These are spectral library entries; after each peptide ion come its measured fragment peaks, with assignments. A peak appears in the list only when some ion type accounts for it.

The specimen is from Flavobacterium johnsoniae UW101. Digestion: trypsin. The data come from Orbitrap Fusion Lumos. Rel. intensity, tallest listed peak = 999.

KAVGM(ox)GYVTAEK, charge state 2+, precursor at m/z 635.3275
129.1016 (999)[y1-18] 130.0856 (122)[y1-17]
147.1120 (301)[y1] 200.1386 (233)[b2]
258.1444 (125)[y2-18] 276.1545 (255)[y2]
281.1969 (148)[b3-18] 299.2083 (108)[b3]
448.2395 (269)[y4] 603.3289 (642)[p-64^2+]
626.3198 (165)[p-18^2+] 767.3905 (161)[y7]
822.4153 (116)[b8] 907.4481 (286)[y9-64]
971.4480 (344)[y9] 1006.5169 (443)[y10-64]
1059.5413 (213)[b11-64] 1070.5150 (221)[y10]
1077.5565 (226)[y11-64] 1123.5414 (119)[b11]
Reliability: 0.99

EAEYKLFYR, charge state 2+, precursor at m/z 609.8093
120.0808 (19)[immonium F] 136.0751 (334)[immonium Y]
158.0918 (30)[y1-17] 173.0914 (259)[a2]
175.1184 (194)[y1] 183.0758 (246)[b2-18]
201.0864 (254)[b2] 292.1649 (171)[internal-YK]
312.1183 (122)[b3-18] 321.1549 (56)[y2-17]
330.1289 (191)[b3] 338.1814 (118)[y2]
363.7175 (51)[y5^2+] 364.1480 (26)[internal-AEY]
405.2484 (25)[internal-YKL] 421.2047 (19)[internal-EYK]
445.2494 (70)[y6^2+] 475.1809 (31)[b4-18]
485.2494 (463)[y3] 500.7640 (110)[y7-18^2+]
509.7702 (56)[y7^2+] 545.2879 (138)[y8^2+]
552.3189 (26)[internal-YKLF] 598.3330 (999)[y4]
600.8048 (385)[p-18^2+] 709.3990 (27)[y5-17]
716.3583 (55)[b6-18] 726.4269 (635)[y5]
734.3682 (26)[b6] 863.4268 (22)[b7-18]
872.4603 (34)[y6-17] 889.4897 (622)[y6]
1001.5125 (30)[y7-17] 1018.5306 (335)[y7]
1089.5631 (37)[y8]
Reliability: 0.99

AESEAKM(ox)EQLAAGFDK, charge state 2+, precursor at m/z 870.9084
147.1125 (339)[y1] 173.0916 (256)[a2]
200.1393 (245)[internal-AK] 201.0869 (587)[b2]
217.0818 (302)[internal-ES] 244.1295 (188)[y2-18]
262.1398 (587)[y2] 270.1092 (237)[b3-18]
288.1190 (428)[b3] 399.1514 (217)[b4-18]
409.2066 (285)[y3] 417.1618 (256)[b4]
460.2040 (182)[a5] 466.2294 (791)[y4]
470.1865 (135)[b5-18] 488.1988 (219)[b5]
537.2672 (655)[y5] 608.3047 (718)[y6]
627.3083 (145)[y11^2+] 630.8328 (133)[y12-64^2+]
631.3365 (159)[y12-64^2+ iso1] 662.8312 (240)[y12^2+]
721.3868 (299)[y7] 738.8683 (265)[y14-64^2+]
739.3721 (274)[y14-64^2+ iso1] 770.8690 (273)[y14^2+]
838.9111 (999)[p-64^2+] 861.9039 (170)[p-18^2+]
978.4882 (355)[y9] 1020.4261 (170)[b9]
1061.5270 (971)[y10-64] 1069.5116 (158)[b10-64]
1125.5256 (472)[y10] 1189.6206 (274)[y11-64]
1204.5532 (138)[b11] 1260.6511 (204)[y12-64]
1324.6575 (151)[y12]
Reliability: 0.99

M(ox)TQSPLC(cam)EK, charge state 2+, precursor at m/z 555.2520
129.1019 (293)[y1-18] 130.0858 (86)[y1-17]
133.0429 (49)[immonium C(cam)] 147.1126 (156)[y1]
185.0923 (39)[b2-64] 216.0977 (48)[internal-QS]
221.0954 (164)[a2] 249.0904 (289)[b2]
258.1449 (69)[y2-18] 276.1553 (70)[y2]
313.1513 (65)[b3-64] 323.6660 (93)[y5^2+]
371.1752 (87)[internal-PLC(cam)] 377.1485 (56)[b3]
422.2036 (62)[y7-18^2+] 426.2352 (41)[internal-QSPL]
436.1864 (331)[y3] 446.1710 (42)[b4-18]
458.2082 (44)[internal-SPLC(cam)] 472.7286 (95)[y8-18^2+]
546.2468 (60)[p-18^2+] 546.7454 (78)[p-18^2+ iso1]
549.2711 (103)[y4] 628.3100 (72)[y5-18]
646.3233 (999)[y5] 715.3475 (82)[y6-18]
733.3551 (844)[y6] 843.4053 (190)[y7-18]
844.3881 (386)[y7-17] 861.4136 (241)[y7]
962.4586 (198)[y8]
Reliability: 0.99

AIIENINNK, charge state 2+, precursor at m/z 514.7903
129.1018 (321)[y1-18] 130.0856 (57)[y1-17]
147.1127 (125)[y1] 157.1333 (999)[a2]
185.1283 (408)[b2] 215.1388 (172)[internal-IE-28]
243.1336 (95)[internal-IE] 244.1285 (56)[y2-17]
261.1552 (73)[y2] 357.1758 (74)[internal-IEN]
358.1734 (122)[y3-17] 375.1989 (194)[y3]
488.2824 (92)[y4] 602.3264 (436)[y5]
731.3682 (489)[y6] 827.4260 (80)[y7-17]
844.4520 (756)[y7]
Reliability: 0.99